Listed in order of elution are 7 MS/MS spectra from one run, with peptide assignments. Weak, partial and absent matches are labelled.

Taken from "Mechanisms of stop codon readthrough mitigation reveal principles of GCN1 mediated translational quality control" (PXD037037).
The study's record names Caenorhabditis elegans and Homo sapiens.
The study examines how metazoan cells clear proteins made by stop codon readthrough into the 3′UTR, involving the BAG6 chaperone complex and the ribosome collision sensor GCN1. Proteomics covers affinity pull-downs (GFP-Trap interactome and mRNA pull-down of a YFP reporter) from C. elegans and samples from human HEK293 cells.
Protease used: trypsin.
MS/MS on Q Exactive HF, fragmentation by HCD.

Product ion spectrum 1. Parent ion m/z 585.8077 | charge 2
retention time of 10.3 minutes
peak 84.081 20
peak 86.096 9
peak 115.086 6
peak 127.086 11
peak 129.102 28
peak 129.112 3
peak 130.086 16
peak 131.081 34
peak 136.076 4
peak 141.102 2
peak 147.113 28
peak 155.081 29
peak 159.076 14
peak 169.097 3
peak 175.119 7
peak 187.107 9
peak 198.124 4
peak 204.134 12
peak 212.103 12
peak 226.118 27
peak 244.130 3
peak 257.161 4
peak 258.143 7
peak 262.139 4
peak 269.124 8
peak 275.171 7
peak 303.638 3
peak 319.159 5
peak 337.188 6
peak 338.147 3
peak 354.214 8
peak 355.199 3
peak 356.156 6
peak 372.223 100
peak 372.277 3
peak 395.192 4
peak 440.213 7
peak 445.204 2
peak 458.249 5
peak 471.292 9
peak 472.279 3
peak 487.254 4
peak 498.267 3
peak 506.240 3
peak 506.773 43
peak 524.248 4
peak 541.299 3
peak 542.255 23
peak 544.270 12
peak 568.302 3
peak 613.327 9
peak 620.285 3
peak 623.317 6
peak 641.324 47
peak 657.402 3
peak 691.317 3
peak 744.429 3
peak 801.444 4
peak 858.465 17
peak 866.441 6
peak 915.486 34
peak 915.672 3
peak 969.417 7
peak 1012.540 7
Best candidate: SAPGGGSK(+58.01)VPQK
How sure: more likely than not
Could also be: none found
Peak annotations:
peak 84.081 20 immonium K-NH3
peak 86.096 9 unassigned
peak 115.086 6 unassigned
peak 127.086 11 int. PG-CO
peak 129.102 28 y1-H2O
peak 129.112 3 unassigned
peak 130.086 16 y1-NH3
peak 131.081 34 a2
peak 136.076 4 unassigned
peak 141.102 2 int. AP-CO
peak 147.113 28 y1
peak 155.081 29 int. PG
peak 159.076 14 b2
peak 169.097 3 int. AP
peak 175.119 7 unassigned
peak 187.107 9 unassigned
peak 198.124 4 int. PQ-CO
peak 204.134 12 unassigned
peak 212.103 12 int. PGG
peak 226.118 27 int. PQ
peak 244.130 3 unassigned
peak 257.161 4 y2-H2O
peak 258.143 7 y2-NH3
peak 262.139 4 unassigned
peak 269.124 8 int. PGGG
peak 275.171 7 y2
peak 303.638 3 unassigned
peak 319.159 5 unassigned
peak 337.188 6 unassigned
peak 338.147 3 unassigned
peak 354.214 8 y3-H2O
peak 355.199 3 y3-NH3
peak 356.156 6 int. PGGGS
peak 372.223 100 y3
peak 372.277 3 unassigned
peak 395.192 4 unassigned
peak 440.213 7 b10-NH3++
peak 445.204 2 unassigned
peak 458.249 5 y9++
peak 471.292 9 y4
peak 472.279 3 unassigned
peak 487.254 4 unassigned
peak 498.267 3 unassigned
peak 506.240 3 unassigned
peak 506.773 43 y10++
peak 524.248 4 unassigned
peak 541.299 3 unassigned
peak 542.255 23 int. PGGGSK(+58.01)
peak 544.270 12 unassigned
peak 568.302 3 unassigned
peak 613.327 9 unassigned
peak 620.285 3 unassigned
peak 623.317 6 unassigned
peak 641.324 47 unassigned
peak 657.402 3 unassigned
peak 691.317 3 unassigned
peak 744.429 3 y6
peak 801.444 4 y7
peak 858.465 17 y8
peak 866.441 6 unassigned
peak 915.486 34 y9
peak 915.672 3 unassigned
peak 969.417 7 unassigned
peak 1012.540 7 y10

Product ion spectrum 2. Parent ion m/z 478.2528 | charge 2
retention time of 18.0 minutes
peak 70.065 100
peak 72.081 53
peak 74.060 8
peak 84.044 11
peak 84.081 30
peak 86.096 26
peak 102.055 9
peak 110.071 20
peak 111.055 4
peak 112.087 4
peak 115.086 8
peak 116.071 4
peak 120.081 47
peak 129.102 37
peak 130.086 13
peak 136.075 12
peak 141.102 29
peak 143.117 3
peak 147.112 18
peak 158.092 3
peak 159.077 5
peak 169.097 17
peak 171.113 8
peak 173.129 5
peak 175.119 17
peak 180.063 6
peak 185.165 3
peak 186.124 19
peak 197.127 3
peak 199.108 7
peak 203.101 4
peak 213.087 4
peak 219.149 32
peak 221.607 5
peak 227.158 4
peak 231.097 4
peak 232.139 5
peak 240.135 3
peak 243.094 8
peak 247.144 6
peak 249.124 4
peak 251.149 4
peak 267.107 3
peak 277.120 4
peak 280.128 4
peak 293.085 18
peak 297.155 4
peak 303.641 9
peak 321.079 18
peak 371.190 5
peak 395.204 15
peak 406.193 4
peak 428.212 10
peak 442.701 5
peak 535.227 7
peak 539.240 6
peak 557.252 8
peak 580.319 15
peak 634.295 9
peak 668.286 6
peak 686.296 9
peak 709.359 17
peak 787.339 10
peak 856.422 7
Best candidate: VFEK(+57.02)YGR
How sure: more likely than not
Could also be: none found
Peak annotations:
peak 70.065 100 unassigned
peak 72.081 53 immonium V
peak 74.060 8 unassigned
peak 84.044 11 immonium E-H2O
peak 84.081 30 unassigned
peak 86.096 26 unassigned
peak 102.055 9 immonium E
peak 110.071 20 unassigned
peak 111.055 4 unassigned
peak 112.087 4 immonium R-NH3
peak 115.086 8 unassigned
peak 116.071 4 unassigned
peak 120.081 47 immonium F
peak 129.102 37 unassigned
peak 130.086 13 unassigned
peak 136.075 12 immonium Y
peak 141.102 29 unassigned
peak 143.117 3 unassigned
peak 147.112 18 unassigned
peak 158.092 3 y1-NH3
peak 159.077 5 unassigned
peak 169.097 17 unassigned
peak 171.113 8 unassigned
peak 173.129 5 unassigned
peak 175.119 17 y1
peak 180.063 6 unassigned
peak 185.165 3 unassigned
peak 186.124 19 unassigned
peak 197.127 3 unassigned
peak 199.108 7 unassigned
peak 203.101 4 unassigned
peak 213.087 4 unassigned
peak 219.149 32 a2
peak 221.607 5 unassigned
peak 227.158 4 unassigned
peak 231.097 4 unassigned
peak 232.139 5 y2
peak 240.135 3 unassigned
peak 243.094 8 unassigned
peak 247.144 6 b2
peak 249.124 4 unassigned
peak 251.149 4 unassigned
peak 267.107 3 unassigned
peak 277.120 4 unassigned
peak 280.128 4 unassigned
peak 293.085 18 unassigned
peak 297.155 4 unassigned
peak 303.641 9 unassigned
peak 321.079 18 unassigned
peak 371.190 5 unassigned
peak 395.204 15 y3
peak 406.193 4 unassigned
peak 428.212 10 unassigned
peak 442.701 5 unassigned
peak 535.227 7 unassigned
peak 539.240 6 unassigned
peak 557.252 8 unassigned
peak 580.319 15 y4
peak 634.295 9 unassigned
peak 668.286 6 unassigned
peak 686.296 9 unassigned
peak 709.359 17 y5
peak 787.339 10 unassigned
peak 856.422 7 y6

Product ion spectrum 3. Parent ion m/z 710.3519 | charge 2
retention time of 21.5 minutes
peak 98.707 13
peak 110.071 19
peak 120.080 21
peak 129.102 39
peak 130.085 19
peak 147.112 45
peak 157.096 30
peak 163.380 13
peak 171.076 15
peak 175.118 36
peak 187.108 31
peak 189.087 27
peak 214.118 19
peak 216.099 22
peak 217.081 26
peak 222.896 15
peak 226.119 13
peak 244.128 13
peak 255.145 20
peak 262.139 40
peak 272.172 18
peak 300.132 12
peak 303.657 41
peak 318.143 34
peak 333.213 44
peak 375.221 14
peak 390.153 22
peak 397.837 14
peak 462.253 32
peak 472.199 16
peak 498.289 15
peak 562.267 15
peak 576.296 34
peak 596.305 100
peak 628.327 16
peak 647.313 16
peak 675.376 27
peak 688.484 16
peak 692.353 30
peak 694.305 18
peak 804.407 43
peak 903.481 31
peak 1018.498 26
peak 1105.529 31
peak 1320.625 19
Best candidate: VGGTSDVEVNEK(+58.01)K
How sure: more likely than not
Could also be: none found
Peak annotations:
peak 98.707 13 unassigned
peak 110.071 19 unassigned
peak 120.080 21 unassigned
peak 129.102 39 a2
peak 130.085 19 y1-NH3
peak 147.112 45 y1
peak 157.096 30 b2
peak 163.380 13 unassigned
peak 171.076 15 unassigned
peak 175.118 36 unassigned
peak 187.108 31 unassigned
peak 189.087 27 unassigned
peak 214.118 19 b3
peak 216.099 22 int. GGT
peak 217.081 26 unassigned
peak 222.896 15 unassigned
peak 226.119 13 unassigned
peak 244.128 13 unassigned
peak 255.145 20 unassigned
peak 262.139 40 unassigned
peak 272.172 18 unassigned
peak 300.132 12 unassigned
peak 303.657 41 unassigned
peak 318.143 34 unassigned
peak 333.213 44 y2
peak 375.221 14 unassigned
peak 390.153 22 unassigned
peak 397.837 14 unassigned
peak 462.253 32 y3
peak 472.199 16 int. EVNE
peak 498.289 15 unassigned
peak 562.267 15 unassigned
peak 576.296 34 y4
peak 596.305 100 unassigned
peak 628.327 16 unassigned
peak 647.313 16 unassigned
peak 675.376 27 unassigned
peak 688.484 16 unassigned
peak 692.353 30 unassigned
peak 694.305 18 unassigned
peak 804.407 43 y6
peak 903.481 31 y7
peak 1018.498 26 y8
peak 1105.529 31 y9
peak 1320.625 19 y12

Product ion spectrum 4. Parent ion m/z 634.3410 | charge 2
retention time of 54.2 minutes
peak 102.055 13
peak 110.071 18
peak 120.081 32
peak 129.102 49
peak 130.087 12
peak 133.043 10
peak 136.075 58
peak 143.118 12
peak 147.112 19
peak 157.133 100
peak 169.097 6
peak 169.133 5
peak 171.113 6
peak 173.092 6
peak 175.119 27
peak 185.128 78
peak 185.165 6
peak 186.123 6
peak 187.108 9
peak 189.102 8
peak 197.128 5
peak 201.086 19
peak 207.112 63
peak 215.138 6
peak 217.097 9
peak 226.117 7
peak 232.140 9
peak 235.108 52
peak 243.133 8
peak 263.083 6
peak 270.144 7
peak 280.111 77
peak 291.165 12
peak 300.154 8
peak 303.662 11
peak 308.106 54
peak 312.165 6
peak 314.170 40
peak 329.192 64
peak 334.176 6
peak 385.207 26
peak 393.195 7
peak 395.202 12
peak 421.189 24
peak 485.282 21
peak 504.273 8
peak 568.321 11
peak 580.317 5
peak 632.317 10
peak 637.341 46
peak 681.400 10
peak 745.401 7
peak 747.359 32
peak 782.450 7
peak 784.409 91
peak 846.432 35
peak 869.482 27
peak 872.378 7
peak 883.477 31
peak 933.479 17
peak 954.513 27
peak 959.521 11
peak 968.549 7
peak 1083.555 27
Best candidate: ALEAVFGK(+57.02)YGR
How sure: more likely than not
Could also be: none found
Peak annotations:
peak 102.055 13 immonium E
peak 110.071 18 unassigned
peak 120.081 32 immonium F
peak 129.102 49 unassigned
peak 130.087 12 unassigned
peak 133.043 10 unassigned
peak 136.075 58 immonium Y
peak 143.118 12 int. AV-CO
peak 147.112 19 unassigned
peak 157.133 100 a2
peak 169.097 6 unassigned
peak 169.133 5 unassigned
peak 171.113 6 int. AV
peak 173.092 6 int. EA-CO
peak 175.119 27 y1
peak 185.128 78 b2
peak 185.165 6 unassigned
peak 186.123 6 unassigned
peak 187.108 9 unassigned
peak 189.102 8 unassigned
peak 197.128 5 unassigned
peak 201.086 19 int. EA
peak 207.112 63 unassigned
peak 215.138 6 int. LE-CO
peak 217.097 9 unassigned
peak 226.117 7 unassigned
peak 232.140 9 y2
peak 235.108 52 unassigned
peak 243.133 8 int. LE
peak 263.083 6 unassigned
peak 270.144 7 unassigned
peak 280.111 77 unassigned
peak 291.165 12 unassigned
peak 300.154 8 int. EAV
peak 303.662 11 unassigned
peak 308.106 54 unassigned
peak 312.165 6 unassigned
peak 314.170 40 b3
peak 329.192 64 unassigned
peak 334.176 6 unassigned
peak 385.207 26 b4
peak 393.195 7 unassigned
peak 395.202 12 y3
peak 421.189 24 unassigned
peak 485.282 21 unassigned
peak 504.273 8 unassigned
peak 568.321 11 unassigned
peak 580.317 5 y4
peak 632.317 10 unassigned
peak 637.341 46 y5
peak 681.400 10 unassigned
peak 745.401 7 unassigned
peak 747.359 32 unassigned
peak 782.450 7 unassigned
peak 784.409 91 y6
peak 846.432 35 unassigned
peak 869.482 27 unassigned
peak 872.378 7 unassigned
peak 883.477 31 y7
peak 933.479 17 unassigned
peak 954.513 27 y8
peak 959.521 11 unassigned
peak 968.549 7 unassigned
peak 1083.555 27 y9

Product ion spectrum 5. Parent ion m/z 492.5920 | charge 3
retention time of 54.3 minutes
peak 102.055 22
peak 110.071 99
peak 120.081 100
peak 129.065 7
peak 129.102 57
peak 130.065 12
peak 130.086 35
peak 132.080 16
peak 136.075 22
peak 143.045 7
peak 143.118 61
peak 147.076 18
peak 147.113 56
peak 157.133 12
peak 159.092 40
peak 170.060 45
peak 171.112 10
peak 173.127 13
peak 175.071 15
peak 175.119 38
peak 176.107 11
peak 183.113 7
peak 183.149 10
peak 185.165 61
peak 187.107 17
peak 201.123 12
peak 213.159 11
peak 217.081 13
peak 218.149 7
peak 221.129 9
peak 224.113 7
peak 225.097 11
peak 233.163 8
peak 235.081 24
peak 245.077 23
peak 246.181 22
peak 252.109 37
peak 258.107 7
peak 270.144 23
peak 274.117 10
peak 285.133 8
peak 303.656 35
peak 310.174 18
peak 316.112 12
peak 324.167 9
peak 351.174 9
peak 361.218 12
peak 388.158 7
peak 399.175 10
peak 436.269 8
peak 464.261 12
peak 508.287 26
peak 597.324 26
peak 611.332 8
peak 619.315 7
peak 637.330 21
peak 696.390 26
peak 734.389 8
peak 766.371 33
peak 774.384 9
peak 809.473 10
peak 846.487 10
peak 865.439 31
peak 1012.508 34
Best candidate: LVNHFVEEFK(+58.01)R
How sure: more likely than not
Could also be: none found
Peak annotations:
peak 102.055 22 immonium E
peak 110.071 99 immonium H
peak 120.081 100 immonium F
peak 129.065 7 unassigned
peak 129.102 57 unassigned
peak 130.065 12 unassigned
peak 130.086 35 unassigned
peak 132.080 16 unassigned
peak 136.075 22 unassigned
peak 143.045 7 unassigned
peak 143.118 61 unassigned
peak 147.076 18 unassigned
peak 147.113 56 unassigned
peak 157.133 12 unassigned
peak 159.092 40 unassigned
peak 170.060 45 unassigned
peak 171.112 10 unassigned
peak 173.127 13 unassigned
peak 175.071 15 unassigned
peak 175.119 38 y1
peak 176.107 11 unassigned
peak 183.113 7 unassigned
peak 183.149 10 unassigned
peak 185.165 61 a2
peak 187.107 17 unassigned
peak 201.123 12 unassigned
peak 213.159 11 b2
peak 217.081 13 unassigned
peak 218.149 7 unassigned
peak 221.129 9 unassigned
peak 224.113 7 unassigned
peak 225.097 11 unassigned
peak 233.163 8 unassigned
peak 235.081 24 unassigned
peak 245.077 23 unassigned
peak 246.181 22 unassigned
peak 252.109 37 unassigned
peak 258.107 7 unassigned
peak 270.144 23 unassigned
peak 274.117 10 unassigned
peak 285.133 8 unassigned
peak 303.656 35 unassigned
peak 310.174 18 b3-NH3
peak 316.112 12 unassigned
peak 324.167 9 unassigned
peak 351.174 9 int. VNH
peak 361.218 12 y2
peak 388.158 7 unassigned
peak 399.175 10 int. NHF
peak 436.269 8 a4
peak 464.261 12 b4
peak 508.287 26 y3
peak 597.324 26 unassigned
peak 611.332 8 b5
peak 619.315 7 y4-H2O
peak 637.330 21 y4
peak 696.390 26 unassigned
peak 734.389 8 unassigned
peak 766.371 33 y5
peak 774.384 9 unassigned
peak 809.473 10 unassigned
peak 846.487 10 unassigned
peak 865.439 31 y6
peak 1012.508 34 y7

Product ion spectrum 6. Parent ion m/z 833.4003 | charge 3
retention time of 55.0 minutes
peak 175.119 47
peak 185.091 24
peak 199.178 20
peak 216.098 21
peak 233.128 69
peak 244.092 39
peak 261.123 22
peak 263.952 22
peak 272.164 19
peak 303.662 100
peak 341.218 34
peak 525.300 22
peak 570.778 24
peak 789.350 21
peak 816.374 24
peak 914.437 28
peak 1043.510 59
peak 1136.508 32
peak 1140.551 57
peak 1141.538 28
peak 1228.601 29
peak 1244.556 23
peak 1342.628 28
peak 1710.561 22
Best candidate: YPPSQAQAALQDSPPEEYSYKK at M+1
How sure: highly likely
Could also be: none found
Formula: C112H165N27O38 | Calculated monoisotopic mass: 2496.1809 Da | Cleavages seen: 6 of 21 | Protein's organism: Homo sapiens | Order not shown by the fragments: Y1-P2, P3-A9, L10-Q11, D12-S13, P15-Y18, S19-K22
Peak annotations:
peak 175.119 47 unassigned
peak 185.091 24 unassigned
peak 199.178 20 unassigned
peak 216.098 21 unassigned
peak 233.128 69 a2
peak 244.092 39 unassigned
peak 261.123 22 b2
peak 263.952 22 unassigned
peak 272.164 19 unassigned
peak 303.662 100 unassigned
peak 341.218 34 unassigned
peak 525.300 22 y4
peak 570.778 24 y9++
peak 789.350 21 unassigned
peak 816.374 24 unassigned
peak 914.437 28 b9
peak 1043.510 59 y8
peak 1136.508 32 unassigned
peak 1140.551 57 y9
peak 1141.538 28 unassigned
peak 1228.601 29 unassigned
peak 1244.556 23 unassigned
peak 1342.628 28 y11
peak 1710.561 22 unassigned

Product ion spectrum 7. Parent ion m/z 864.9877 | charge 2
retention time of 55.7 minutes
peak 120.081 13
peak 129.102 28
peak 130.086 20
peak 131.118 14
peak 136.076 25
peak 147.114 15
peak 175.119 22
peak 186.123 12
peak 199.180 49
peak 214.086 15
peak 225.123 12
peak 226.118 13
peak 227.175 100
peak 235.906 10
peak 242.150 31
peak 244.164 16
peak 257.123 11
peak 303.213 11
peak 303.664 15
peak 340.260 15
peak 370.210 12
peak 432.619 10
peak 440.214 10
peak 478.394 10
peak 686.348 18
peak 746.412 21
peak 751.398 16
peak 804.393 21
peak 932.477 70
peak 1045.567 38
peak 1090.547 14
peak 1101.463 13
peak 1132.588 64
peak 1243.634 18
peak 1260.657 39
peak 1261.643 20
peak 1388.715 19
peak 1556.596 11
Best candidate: LLLQQSIGETNVERK at M+1
How sure: almost certain
Could also be: none found
Formula: C74H130N22O25 | Calculated monoisotopic mass: 1726.9577 Da | Cleavages seen: 9 of 14 | Protein's organism: Homo sapiens | Order not shown by the fragments: G8-E9, T10-E13
Peak annotations:
peak 120.081 13 unassigned
peak 129.102 28 y1-H2O
peak 130.086 20 y1-NH3
peak 131.118 14 unassigned
peak 136.076 25 unassigned
peak 147.114 15 y1
peak 175.119 22 unassigned
peak 186.123 12 unassigned
peak 199.180 49 a2
peak 214.086 15 unassigned
peak 225.123 12 unassigned
peak 226.118 13 unassigned
peak 227.175 100 b2
peak 235.906 10 unassigned
peak 242.150 31 int. LQ
peak 244.164 16 unassigned
peak 257.123 11 int. QQ
peak 303.213 11 y2
peak 303.664 15 unassigned
peak 340.260 15 b3
peak 370.210 12 int. LQQ
peak 432.619 10 unassigned
peak 440.214 10 unassigned
peak 478.394 10 unassigned
peak 686.348 18 y12-NH3++
peak 746.412 21 y6
peak 751.398 16 y13++
peak 804.393 21 unassigned
peak 932.477 70 y8
peak 1045.567 38 y9
peak 1090.547 14 unassigned
peak 1101.463 13 unassigned
peak 1132.588 64 y10
peak 1243.634 18 y11-NH3
peak 1260.657 39 y11
peak 1261.643 20 unassigned
peak 1388.715 19 y12
peak 1556.596 11 unassigned